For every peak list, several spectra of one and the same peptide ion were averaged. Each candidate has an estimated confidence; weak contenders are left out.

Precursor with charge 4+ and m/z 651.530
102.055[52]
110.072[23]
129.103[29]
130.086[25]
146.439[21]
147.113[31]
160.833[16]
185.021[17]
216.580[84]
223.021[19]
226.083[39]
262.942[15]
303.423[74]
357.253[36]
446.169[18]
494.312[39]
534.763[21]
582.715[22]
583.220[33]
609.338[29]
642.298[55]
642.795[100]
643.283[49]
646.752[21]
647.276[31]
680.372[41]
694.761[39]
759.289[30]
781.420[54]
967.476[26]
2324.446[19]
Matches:
1. ENTGGN[Deamidated]QHHNSDNETGETADHPIK - outside chance, 35%
2. ENTGGNQHHN[Deamidated]SDNETGETADHPIK - outside chance, 35%
3. ENTGGNQHHNSDN[Deamidated]ETGETADHPIK - outside chance, 10%
Marked peaks, assuming the first: y1 147.113 | y3 357.253 | y4 494.312 | y5 609.338 | y6 680.372 | y7 781.420 | y9 967.476 | y10²⁺ 534.763 | b12²⁺ 646.752 | y1-H2O 129.103 | y1-NH3 130.086 | b2-H2O 226.083 | b13-H2O²⁺ 694.761 | b14-H2O²⁺ 759.289 | a1 102.055 | precursor-NH3⁴⁺ 647.276 | immonium H 110.072

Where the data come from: Derived from Escherichia coli. Precursor fragmentation: HCD.